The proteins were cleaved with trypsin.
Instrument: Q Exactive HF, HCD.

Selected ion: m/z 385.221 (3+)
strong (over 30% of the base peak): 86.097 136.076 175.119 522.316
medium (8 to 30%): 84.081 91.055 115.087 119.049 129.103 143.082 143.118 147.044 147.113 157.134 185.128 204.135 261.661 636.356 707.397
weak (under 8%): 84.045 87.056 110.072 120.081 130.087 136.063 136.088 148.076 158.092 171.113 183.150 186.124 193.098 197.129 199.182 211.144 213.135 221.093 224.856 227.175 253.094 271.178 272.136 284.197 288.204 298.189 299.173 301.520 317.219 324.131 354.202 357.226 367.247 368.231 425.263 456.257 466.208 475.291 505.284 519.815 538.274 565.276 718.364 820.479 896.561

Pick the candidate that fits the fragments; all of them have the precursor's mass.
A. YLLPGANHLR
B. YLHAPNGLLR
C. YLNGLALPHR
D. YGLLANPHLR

The answer is D.

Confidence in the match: 0.99
Peak assignments: 86.097 (immonium L/I), 87.056 (immonium N), 110.072 (immonium H), 136.076 (immonium Y), 143.118 (internal GL-CO), 157.134 (internal LA-CO), 158.092 (y1-NH3), 171.113 (internal GL), 175.119 (y1), 185.128 (internal LA), 193.098 (a2), 199.182 (internal LL-CO), 213.135 (y3^2+), 221.093 (b2), 227.175 (internal LL), 261.661 (y4^2+), 271.178 (y2-NH3), 284.197 (internal GLL), 288.204 (y2), 299.173 (internal LAN), 354.202 (y6^2+), 425.263 (y3), 505.284 (y4-NH3), 522.316 (y4), 636.356 (y5), 707.397 (y6), 820.479 (y7)
Likely interfering peptide: AAAHDVLSALGK, charge 3, m/z 384.88; its peaks: 143.082 (b2), 147.113 (y1), 204.135 (y2), 317.219 (y3), 466.208 (b5), 475.291 (y5), 565.276 (b6)